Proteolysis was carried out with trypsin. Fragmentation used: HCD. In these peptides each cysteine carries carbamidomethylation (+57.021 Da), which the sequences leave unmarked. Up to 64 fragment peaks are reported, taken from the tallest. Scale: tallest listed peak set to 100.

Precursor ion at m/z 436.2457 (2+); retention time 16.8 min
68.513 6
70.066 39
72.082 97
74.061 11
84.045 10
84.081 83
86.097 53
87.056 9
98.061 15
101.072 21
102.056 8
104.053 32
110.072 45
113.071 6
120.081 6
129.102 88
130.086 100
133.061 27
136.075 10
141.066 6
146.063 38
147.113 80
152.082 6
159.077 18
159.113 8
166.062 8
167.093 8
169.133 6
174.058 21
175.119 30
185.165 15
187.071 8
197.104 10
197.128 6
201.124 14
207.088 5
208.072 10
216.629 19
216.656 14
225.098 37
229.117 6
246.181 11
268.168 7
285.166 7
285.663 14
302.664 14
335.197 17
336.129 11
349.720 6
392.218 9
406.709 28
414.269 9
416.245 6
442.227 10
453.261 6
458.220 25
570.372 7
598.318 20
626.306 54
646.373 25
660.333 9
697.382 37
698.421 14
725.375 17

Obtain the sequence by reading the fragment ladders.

With m/z 436.2457 and charge 2+, the precursor has a neutral mass of 870.477 Da.

The y ions, taken from the C-terminus, build up from water plus a proton (19.018):
y1 147.113: +128.095 = K
y2 246.181: +99.068 = V
y4 414.269: +168.088 = perhaps A + P (order unknown)
y5 570.372: +156.103 = R
Taking the last y ion from MH+ leaves 301.11 = perhaps D + W (order unknown)

b series, N-terminal end first, starting from the mass of a proton (1.007):
b1 174.058: +173.051 = M with the terminal +42.01
b3 458.220: +284.162 = perhaps Q + R (order unknown)
b5 626.306: +168.086 = perhaps A + P (order unknown)
b6 725.375: +99.069 = V
Subtract the last b ion from the whole peptide (MH+, less water): 128.10 = K

The complement of y 570.372 lies 128.06 from b 174.058: Q

Putting the steps together: (+42.01)-MQR[168.086]VK. This is not a full sequence.

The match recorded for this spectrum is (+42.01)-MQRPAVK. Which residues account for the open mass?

168.086: PA, 168.090 by calculation
Total: 870.475 Da calculated, 870.477 Da from the precursor.

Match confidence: confident, 99%
Peak labels: immonium P (70.066) | immonium V (72.082) | immonium Q-NH3 (84.045) | immonium K-NH3 (84.081) | immonium Q (101.072) | immonium M (104.053) | y1-H2O (129.102) | y1-NH3 (130.086) | a1 (146.063) | y1 (147.113) | b1 (174.058) | y2 (246.181) | int(PAV) (268.168) | y6++ (349.720) | y4 (414.269) | b3 (458.220) | y5 (570.372) | b5 (626.306) | a6 (697.382) | b6 (725.375)